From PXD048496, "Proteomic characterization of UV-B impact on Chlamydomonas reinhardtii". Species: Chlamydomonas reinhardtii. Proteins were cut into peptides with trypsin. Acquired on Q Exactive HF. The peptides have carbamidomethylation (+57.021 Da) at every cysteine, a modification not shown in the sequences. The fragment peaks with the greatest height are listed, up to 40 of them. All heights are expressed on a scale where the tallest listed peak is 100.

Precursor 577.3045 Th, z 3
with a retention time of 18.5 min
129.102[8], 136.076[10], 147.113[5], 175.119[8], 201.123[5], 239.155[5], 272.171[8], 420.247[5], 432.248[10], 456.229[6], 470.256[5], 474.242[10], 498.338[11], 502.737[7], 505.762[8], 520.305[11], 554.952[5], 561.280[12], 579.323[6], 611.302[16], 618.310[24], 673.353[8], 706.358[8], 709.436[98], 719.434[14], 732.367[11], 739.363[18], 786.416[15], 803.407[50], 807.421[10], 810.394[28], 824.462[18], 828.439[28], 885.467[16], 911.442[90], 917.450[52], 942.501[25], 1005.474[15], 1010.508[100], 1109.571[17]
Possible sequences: {"LSSGLYVVTAQHNNAR": "99%"}
Modifications: none; Elemental formula: C74H120N24O24; Calculated monoisotopic mass: 1728.8907 Da; Share of listed intensity explained: 39%; Bond coverage: 9 of 15; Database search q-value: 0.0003; Order not shown by the fragments: L1-S2, S3-Y6, N13-A15
Ion assignments: 1010.51 (y9) | 911.44 (y8) | 810.39 (y7) | 739.36 (y6) | 1109.57 (y10) | 611.30 (y5) | 474.24 (y4) | 136.08 (imm Y) | 505.76 (y9++) | 175.12 (y1) | 456.23 (y8++) | 201.12 (b2)